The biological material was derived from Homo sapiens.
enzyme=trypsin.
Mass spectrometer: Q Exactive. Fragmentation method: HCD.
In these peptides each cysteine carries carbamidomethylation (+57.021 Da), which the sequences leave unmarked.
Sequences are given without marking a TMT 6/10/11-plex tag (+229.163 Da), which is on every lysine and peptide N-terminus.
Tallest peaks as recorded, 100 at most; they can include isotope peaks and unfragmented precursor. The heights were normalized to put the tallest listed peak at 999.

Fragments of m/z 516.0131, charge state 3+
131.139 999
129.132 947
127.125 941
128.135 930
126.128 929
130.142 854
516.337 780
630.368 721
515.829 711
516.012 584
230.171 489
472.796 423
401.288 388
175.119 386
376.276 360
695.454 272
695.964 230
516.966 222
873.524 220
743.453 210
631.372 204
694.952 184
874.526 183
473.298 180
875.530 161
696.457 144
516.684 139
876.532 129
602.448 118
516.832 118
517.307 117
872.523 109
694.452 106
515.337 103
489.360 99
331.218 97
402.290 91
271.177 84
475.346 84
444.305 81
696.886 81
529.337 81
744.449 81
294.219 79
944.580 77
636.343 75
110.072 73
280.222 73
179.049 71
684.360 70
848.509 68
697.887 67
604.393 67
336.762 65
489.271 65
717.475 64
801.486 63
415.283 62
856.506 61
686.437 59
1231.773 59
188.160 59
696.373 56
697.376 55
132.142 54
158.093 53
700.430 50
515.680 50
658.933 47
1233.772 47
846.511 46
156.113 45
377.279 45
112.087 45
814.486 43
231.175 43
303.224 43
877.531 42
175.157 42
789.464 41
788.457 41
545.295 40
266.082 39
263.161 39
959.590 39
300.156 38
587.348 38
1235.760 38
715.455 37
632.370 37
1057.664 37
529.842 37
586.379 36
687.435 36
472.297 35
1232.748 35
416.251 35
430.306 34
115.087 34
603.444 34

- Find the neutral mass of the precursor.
  1545.017 Da, the result of (m/z minus 1.00728) times 3.

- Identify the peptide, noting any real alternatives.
  1) KIEDLIK (0.99)

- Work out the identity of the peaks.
  131.139 [tag reporter], 129.132 [tag reporter], 127.125 [tag reporter], 128.135 [tag reporter], 126.128 [tag reporter], 130.142 [tag reporter], 516.012 [p+++], 230.171 [intact tag], 472.796 [b4++], 376.276 [y1], 473.298 [b4++ isotope], 602.448 [y3], 489.360 [y2], 529.337 [b5++], 294.219 [b1++], 944.580 [b4], 717.475 [y4], 415.283 [b3++], 132.142 [tag reporter isotope], 700.430 [y4-NH3], 846.511 [y5], 377.279 [y1 isotope], 231.175 [intact tag isotope], 959.590 [y6], 1057.664 [b5], 529.842 [b5++ isotope]

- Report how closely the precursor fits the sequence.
  Error in ppm: +4.2 (calculated m/z 516.0109).

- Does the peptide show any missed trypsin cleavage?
  1: after K1.

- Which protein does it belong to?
  Dynactin subunit 3 (DCTN3, O75935), residues 60 to 66.